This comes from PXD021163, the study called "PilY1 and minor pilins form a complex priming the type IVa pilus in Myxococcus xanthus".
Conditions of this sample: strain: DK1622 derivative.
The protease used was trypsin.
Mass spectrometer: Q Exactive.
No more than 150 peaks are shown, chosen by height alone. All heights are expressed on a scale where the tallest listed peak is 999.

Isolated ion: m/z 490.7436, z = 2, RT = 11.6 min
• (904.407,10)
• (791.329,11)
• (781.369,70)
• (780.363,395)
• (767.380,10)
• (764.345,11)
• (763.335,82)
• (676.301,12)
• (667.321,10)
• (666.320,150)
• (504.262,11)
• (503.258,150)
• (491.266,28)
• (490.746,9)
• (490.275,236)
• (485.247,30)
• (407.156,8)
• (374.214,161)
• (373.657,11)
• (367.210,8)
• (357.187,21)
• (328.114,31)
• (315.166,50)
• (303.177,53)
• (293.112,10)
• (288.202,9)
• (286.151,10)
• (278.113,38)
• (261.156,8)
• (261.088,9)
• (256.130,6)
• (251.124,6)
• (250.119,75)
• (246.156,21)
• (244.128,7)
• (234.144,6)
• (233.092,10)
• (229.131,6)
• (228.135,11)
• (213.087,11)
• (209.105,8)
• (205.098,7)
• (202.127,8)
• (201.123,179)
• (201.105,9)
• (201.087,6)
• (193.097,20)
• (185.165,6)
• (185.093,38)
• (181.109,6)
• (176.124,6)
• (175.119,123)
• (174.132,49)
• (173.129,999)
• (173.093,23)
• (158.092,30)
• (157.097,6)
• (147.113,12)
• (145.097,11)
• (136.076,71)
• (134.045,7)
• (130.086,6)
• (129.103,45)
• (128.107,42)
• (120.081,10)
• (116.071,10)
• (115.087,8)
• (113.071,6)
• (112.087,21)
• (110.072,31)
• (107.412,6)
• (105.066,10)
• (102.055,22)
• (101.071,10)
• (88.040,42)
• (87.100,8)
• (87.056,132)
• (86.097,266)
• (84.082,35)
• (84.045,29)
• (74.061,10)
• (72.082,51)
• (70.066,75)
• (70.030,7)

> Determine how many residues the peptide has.
A total of 9 residues.

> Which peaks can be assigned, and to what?
173.129  a2
780.363  y7
86.097  L/I immonium
201.123  b2
374.214  y4
503.258  y5
666.320  y6
87.056  N immonium
175.119  y1
763.335  y7-NH3
250.119  internal-NY-CO
136.076  Y immonium
781.369  y7 isotope
303.177  y3
315.166  b3
174.132  a2 isotope
278.113  internal-NY
158.092  y1-NH3
485.247  y5-H2O
84.045  E-H2O immonium
173.093  internal-EA-CO
102.055  E immonium
112.087  R-NH3 immonium
246.156  y2
357.187  y4-NH3
764.345  y7-NH3 isotope
228.135  internal-IN
504.262  y5 isotope
667.321  y6 isotope
293.112  internal-YE
286.151  y3-NH3
490.746  precursor++
407.156  internal-NYE
87.100  L/I immonium isotope
202.127  b2 isotope
229.131  y2-NH3
176.124  y1 isotope
251.124  internal-NY-CO isotope
201.087  internal-EA

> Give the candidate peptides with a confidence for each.
SINYEAGAR
How sure: very strong

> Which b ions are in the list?
b2 and b3.